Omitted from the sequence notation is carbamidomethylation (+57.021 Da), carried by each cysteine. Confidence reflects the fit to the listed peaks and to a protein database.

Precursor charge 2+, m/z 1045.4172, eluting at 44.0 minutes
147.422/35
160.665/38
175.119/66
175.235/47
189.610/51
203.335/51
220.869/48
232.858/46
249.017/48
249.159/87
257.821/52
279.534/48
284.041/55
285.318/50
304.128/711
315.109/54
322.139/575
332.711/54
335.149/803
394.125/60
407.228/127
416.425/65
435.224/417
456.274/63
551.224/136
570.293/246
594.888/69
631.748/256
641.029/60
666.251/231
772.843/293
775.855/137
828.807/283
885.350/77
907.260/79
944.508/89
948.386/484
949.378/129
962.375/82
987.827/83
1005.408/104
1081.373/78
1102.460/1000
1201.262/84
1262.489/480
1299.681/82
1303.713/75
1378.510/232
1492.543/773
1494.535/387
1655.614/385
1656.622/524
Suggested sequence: GTYLYN(+0.98)DCPGPGQDTDCR
How sure: 99%
Elemental formula: C85H124N24O34S2; Monoisotopic mass: 2088.8153 Da; Neutral mass: 2088.820 Da; Residues whose order the peaks leave open: G1-Y3, N6-D7, P11-Q13, T15-D16
Identified fragments: y1 = 175.12; b3-18 = 304.13; internal CPG = 315.11; b3 = 322.14; y2 = 335.15; internal YN(+0.98)D = 394.13; a4 = 407.23; b4 = 435.22; y4 = 551.22; y11^2+ = 631.75; y5 = 666.25; y8 = 948.39; y9 = 1005.41; y10 = 1102.46; y11 = 1262.49; y13 = 1492.54; y14 = 1655.61; y14 isotope = 1656.62

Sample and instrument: The material is from Homo sapiens. Sample details: strain: A549; material: cells; treatment: TNF-alpha; extract: FLAG-TNF receptor complex pull-down, in-gel digestion; method: SILAC labelling; fraction: 5. The proteins underwent trypsin digestion. Fragmentation by HCD.